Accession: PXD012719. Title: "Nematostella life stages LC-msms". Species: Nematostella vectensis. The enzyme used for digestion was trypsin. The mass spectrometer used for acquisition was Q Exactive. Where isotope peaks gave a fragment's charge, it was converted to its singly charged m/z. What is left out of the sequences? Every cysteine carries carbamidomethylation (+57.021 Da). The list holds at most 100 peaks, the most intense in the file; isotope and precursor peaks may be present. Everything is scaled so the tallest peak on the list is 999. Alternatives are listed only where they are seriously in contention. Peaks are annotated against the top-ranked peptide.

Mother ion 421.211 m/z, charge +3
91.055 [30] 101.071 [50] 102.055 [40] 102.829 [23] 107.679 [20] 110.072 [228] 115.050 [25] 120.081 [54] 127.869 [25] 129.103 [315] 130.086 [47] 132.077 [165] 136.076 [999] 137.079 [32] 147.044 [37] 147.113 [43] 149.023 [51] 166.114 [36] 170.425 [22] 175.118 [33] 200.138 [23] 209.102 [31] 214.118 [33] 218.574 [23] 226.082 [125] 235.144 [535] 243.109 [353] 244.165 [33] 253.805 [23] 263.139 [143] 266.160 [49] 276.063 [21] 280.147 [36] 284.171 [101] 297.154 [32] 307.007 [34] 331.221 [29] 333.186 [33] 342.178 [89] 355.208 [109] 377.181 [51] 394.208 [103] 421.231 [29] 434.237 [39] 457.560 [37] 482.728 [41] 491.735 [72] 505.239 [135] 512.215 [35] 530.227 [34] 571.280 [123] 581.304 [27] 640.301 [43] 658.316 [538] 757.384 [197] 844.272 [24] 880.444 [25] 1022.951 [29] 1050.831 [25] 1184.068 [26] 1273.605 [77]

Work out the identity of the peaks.
y1 +K at 147.113, y2 +H at 284.171, y3 +A at 355.208, y5 +SE at 571.280, y6 +S at 658.316, y7 +V at 757.384, b2 +YV at 263.139, b3 +N at 377.181, b4 +Q at 505.239, y1-H2O at 129.103, y1-NH3 at 130.086, y2-H2O at 266.160, y6-H2O at 640.301, y9-NH3^2 at 491.735, a2 at 235.144, internal-AH at 209.102, internal-VN at 214.118, internal-NQ at 243.109, internal-VNQ at 342.178, imm. Q at 101.071, imm. E at 102.055, imm. H at 110.072, imm. Y at 136.076, imm. Y iso1 at 137.079

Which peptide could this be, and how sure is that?
- YVNQVSSEAHK - 99%